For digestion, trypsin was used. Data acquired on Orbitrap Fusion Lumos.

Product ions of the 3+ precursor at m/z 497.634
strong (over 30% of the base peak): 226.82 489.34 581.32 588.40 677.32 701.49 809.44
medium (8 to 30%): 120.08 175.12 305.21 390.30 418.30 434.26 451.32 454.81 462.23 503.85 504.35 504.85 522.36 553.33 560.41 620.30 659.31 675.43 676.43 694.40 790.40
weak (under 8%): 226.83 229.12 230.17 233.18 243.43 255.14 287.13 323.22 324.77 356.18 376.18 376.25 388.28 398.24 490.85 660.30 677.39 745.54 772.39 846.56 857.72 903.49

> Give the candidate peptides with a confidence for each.
1. [TMTpro]-IAVLLGGTSAER 0.99

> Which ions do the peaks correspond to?
y1 (175.12) | y2-17 (287.13) | cleaved tag (305.21) | a1 (390.30) | b1 (418.30) | y4 (462.23) | b2 (489.34) | a3 (560.41) | b3 (588.40) | y6 (620.30) | y7-18 (659.31) | y7-17 (660.30) | y7 (677.32) | b4 (701.49) | y8-18 (772.39) | y8 (790.40) | y9 (903.49)

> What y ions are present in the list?
y1, y4, y6, y7, y8 and y9.

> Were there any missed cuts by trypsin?
No missed cleavages.

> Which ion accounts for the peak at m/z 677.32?
What appears at m/z 677.32 is y7, namely the last 7 residues (GGTSAER), charge 1+.